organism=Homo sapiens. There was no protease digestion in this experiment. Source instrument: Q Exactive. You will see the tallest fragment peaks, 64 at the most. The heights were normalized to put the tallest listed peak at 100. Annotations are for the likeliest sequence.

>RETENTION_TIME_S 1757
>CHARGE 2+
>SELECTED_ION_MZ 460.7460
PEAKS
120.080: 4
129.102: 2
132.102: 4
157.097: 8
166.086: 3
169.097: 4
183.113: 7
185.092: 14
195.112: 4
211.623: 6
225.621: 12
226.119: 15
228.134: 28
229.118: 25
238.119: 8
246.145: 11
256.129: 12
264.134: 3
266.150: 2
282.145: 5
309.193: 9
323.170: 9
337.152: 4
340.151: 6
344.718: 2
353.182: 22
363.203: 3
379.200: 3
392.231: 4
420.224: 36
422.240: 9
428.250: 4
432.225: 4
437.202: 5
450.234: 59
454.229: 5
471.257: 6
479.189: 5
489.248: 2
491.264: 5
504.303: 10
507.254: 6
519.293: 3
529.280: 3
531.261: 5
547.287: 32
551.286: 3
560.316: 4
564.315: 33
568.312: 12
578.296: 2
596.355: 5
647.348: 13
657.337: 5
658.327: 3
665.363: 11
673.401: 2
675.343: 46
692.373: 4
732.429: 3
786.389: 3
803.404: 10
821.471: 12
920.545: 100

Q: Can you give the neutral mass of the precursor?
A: 919.477 Da, where the mass equals 2 times (m/z − 1.00728).

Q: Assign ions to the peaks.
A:
ion	m/z
y(2) +QV	246.15
y(4) +PQ	471.26
y(5) +P	568.31
y(6) +P	665.36
b(2) +SP	185.09
b(3) +A	256.13
b(4) +P	353.18
b(5) +P	450.23
b(6) +P	547.29
b(7) +Q	675.34
b(8) +Q	803.40
y(2)-NH3	229.12
y(4)-NH3	454.23
y(5)-NH3	551.29
b(3)-H2O	238.12
b(5)-H2O	432.23
b(6)-H2O	529.28
b(7)-H2O	657.34
a(2)	157.10
a(3)	228.13
a(5)	422.24
a(6)	519.29
a(7)	647.35
internal PA	169.10
internal PP	195.11
internal PQ	226.12
internal PAP	266.15
internal PPQ	323.17
internal PAPP	363.20
internal PPPQ	420.22

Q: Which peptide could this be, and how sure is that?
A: SPAPPPQQV (98%)

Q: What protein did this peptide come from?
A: AT-rich interactive domain-containing protein 2 (ARID2, Q68CP9), residues 1018 to 1026.